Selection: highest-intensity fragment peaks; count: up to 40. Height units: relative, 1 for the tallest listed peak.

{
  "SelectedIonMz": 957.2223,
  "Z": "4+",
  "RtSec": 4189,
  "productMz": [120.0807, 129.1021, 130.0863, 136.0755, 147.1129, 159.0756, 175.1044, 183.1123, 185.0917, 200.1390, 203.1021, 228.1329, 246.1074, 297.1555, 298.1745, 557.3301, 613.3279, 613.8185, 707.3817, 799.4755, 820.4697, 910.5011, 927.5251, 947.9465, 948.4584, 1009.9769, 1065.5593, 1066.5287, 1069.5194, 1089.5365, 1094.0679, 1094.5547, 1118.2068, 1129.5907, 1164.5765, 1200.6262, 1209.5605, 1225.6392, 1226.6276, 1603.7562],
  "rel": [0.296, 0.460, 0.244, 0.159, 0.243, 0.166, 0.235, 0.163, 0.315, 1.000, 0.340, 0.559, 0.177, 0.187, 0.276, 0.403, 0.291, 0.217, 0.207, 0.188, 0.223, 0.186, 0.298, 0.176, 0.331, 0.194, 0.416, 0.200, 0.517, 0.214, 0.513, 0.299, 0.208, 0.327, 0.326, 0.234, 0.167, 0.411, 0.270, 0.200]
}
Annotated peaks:
- y1, 147.11
- y10, 1225.64
- y10^2+, 613.33
- y27^2+, 1603.76
- y27^3+, 1069.52
- b2, 228.13
- y1-H2O, 129.10
- y1-NH3, 130.09
- b3-H2O, 297.16
- a2, 200.14
- internal SAS, 246.11
- imm(F), 120.08
- imm(Y), 136.08
Best hit: NLSASFPTEESSINYTFKTPEKEPPLWHAEFTK (60%)
Neutral mass: 3824.860 Da

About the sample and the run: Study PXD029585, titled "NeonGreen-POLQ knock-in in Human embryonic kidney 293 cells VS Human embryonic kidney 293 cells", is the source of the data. The biological source of the sample is Homo sapiens. Proteins were subjected to digestion with trypsin. Precursors were fragmented using HCD; instrument: Orbitrap Exploris 480.